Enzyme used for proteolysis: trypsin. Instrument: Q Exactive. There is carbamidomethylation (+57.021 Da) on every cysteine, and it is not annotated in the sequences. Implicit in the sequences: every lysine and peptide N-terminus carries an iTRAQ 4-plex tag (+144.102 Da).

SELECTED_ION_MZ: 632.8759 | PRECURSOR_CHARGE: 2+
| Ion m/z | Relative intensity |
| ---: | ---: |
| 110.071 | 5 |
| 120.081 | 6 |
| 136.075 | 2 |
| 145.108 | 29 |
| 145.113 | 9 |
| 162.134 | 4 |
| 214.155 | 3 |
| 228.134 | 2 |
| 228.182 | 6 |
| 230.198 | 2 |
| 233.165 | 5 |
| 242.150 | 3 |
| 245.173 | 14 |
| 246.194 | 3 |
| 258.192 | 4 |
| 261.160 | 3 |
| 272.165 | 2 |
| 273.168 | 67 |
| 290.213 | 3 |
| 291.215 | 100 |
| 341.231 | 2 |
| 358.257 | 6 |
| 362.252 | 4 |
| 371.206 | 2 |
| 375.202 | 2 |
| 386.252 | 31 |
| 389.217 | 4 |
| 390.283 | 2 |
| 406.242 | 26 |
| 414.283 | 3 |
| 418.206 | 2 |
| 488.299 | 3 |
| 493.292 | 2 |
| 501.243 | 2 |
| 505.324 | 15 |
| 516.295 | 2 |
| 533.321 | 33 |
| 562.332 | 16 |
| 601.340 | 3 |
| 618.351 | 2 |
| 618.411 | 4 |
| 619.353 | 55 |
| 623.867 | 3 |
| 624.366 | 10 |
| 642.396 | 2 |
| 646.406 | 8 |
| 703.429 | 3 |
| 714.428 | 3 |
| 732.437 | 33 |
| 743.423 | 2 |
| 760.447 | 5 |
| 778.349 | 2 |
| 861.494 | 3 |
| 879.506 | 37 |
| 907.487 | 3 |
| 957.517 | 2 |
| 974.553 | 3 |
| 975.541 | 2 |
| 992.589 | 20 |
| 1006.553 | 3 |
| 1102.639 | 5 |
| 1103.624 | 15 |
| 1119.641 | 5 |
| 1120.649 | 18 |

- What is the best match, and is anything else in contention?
  QIFLGGVDK
Assignment confidence: 99%

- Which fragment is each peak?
  imm F	120.081
tag ion	145.108
LGG internal	228.134
IF-CO internal	233.165
a1	245.173
IF internal	261.160
b1	273.168
y1	291.215
a2	358.257
FLGG internal	375.202
b2	386.252
y2-NH3	389.217
y2	406.242
a3	505.324
b3-NH3	516.295
b3	533.321
y4	562.332
y5-H2O	601.340
a4	618.411
y5	619.353
prec-NH3^2	624.366
b4	646.406
b5	703.429
y6-H2O	714.428
y6	732.437
b6-NH3	743.423
b6	760.447
y7-H2O	861.494
y7	879.506
b8-NH3	957.517
y8	992.589